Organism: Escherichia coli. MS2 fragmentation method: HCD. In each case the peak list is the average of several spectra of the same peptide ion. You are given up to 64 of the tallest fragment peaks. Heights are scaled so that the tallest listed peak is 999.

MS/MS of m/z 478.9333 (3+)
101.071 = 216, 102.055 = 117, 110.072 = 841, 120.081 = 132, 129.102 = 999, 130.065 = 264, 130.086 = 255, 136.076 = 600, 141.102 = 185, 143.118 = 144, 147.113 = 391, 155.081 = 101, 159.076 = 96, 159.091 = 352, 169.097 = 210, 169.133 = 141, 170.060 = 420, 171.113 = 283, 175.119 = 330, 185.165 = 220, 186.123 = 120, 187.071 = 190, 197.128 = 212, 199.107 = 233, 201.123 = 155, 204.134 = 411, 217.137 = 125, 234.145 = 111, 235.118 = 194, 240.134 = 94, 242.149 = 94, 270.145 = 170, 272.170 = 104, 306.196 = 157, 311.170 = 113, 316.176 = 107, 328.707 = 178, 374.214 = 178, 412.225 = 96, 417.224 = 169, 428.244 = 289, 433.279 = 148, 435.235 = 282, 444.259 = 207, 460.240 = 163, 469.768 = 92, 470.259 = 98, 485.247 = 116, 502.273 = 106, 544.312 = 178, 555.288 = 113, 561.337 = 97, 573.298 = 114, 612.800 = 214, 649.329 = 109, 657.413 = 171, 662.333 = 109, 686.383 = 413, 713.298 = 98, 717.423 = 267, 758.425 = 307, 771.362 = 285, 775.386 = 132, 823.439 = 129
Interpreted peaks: 147.11 -> y1 +K; 204.13 -> y2 +G; 433.28 -> y4 +TK; 561.34 -> y5 +Q; 717.42 -> y7 +GV; 235.12 -> b2 +HP; 435.24 -> b4 +VT; 775.39 -> b7 +PWG; 129.10 -> y1-H2O; 130.09 -> y1-NH3; 186.12 -> y2-H2O; 544.31 -> y5-NH3; 316.18 -> b3-H2O; 417.22 -> b4-H2O; 101.07 -> Q immonium; 110.07 -> H immonium; 159.09 -> W immonium
Proposed peptides: {"HPVTPWGVQTKGK": "99%"}
Modified residues: none
Share of listed intensity explained: 38%
Protein match: Large ribosomal subunit protein uL2 (rplB, P60422)
Location: 243-255
Stretches of unproven order: H1-P2, V3-T4, P5-W6, T10-K11